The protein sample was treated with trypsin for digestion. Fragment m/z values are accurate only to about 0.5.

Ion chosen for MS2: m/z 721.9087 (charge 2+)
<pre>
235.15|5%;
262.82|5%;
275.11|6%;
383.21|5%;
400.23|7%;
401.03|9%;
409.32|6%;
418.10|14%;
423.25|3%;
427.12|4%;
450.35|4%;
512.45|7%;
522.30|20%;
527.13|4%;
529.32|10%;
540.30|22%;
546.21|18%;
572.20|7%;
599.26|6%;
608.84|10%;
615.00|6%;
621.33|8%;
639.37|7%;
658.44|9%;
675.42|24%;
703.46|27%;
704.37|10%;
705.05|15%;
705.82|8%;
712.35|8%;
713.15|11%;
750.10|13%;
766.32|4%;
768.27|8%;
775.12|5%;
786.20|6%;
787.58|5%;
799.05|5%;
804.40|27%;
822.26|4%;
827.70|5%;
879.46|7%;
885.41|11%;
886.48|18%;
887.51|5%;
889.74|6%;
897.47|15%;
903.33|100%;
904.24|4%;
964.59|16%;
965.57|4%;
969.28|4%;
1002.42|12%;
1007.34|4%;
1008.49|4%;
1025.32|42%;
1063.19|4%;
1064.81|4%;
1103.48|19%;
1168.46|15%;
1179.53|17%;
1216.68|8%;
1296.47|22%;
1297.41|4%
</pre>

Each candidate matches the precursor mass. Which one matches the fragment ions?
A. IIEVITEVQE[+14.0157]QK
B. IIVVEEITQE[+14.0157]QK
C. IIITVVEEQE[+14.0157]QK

IIITVVEEQE[+14.0157]QK, choice C.

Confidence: 0.90
Ion assignments:
mz,ion
275.11,y2
400.23,y3-H2O
401.03,y3-NH3
418.10,y3
423.25,b4-H2O
512.45,a5
522.30,b5-H2O
540.30,b5
546.21,y4
608.84,y10 2+
621.33,b6-H2O
639.37,b6
675.42,y5
713.15,p-H2O 2+
768.27,b7
786.20,y6-H2O
804.40,y6
879.46,b8-H2O
885.41,y7-H2O
897.47,b8
903.33,y7
904.24,y7 13C
1002.42,y8
1025.32,b9
1103.48,y9
1168.46,b10
1216.68,y10